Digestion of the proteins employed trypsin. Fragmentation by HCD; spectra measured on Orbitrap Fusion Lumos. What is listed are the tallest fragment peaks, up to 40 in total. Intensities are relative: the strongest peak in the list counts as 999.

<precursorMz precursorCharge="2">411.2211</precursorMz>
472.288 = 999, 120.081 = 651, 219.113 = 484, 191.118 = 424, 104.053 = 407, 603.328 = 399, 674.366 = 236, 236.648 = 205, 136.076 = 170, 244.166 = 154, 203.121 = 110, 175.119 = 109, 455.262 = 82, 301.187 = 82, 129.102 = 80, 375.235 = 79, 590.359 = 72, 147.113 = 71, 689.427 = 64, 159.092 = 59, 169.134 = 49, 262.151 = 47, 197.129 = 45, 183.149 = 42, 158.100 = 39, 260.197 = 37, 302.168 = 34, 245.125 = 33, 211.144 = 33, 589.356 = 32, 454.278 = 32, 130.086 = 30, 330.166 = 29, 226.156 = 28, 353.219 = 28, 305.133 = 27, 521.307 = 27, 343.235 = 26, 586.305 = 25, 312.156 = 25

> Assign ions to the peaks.
y1 +R (175.12) | y2 +S (262.15) | y3 +L (375.24) | y4 +P (472.29) | y4^2 (236.65) | y5 +M (603.33) | y5^2 (302.17) | y6 +A (674.37) | b2 +FA (219.11) | y2-NH3 (245.13) | y4-H2O (454.28) | y4-NH3 (455.26) | y5-NH3 (586.31) | a2 (191.12) | internal PL-CO (183.15) | internal PL (211.14) | Imm-M (104.05) | Imm-F (120.08)

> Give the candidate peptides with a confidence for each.
FAMPLSR, firm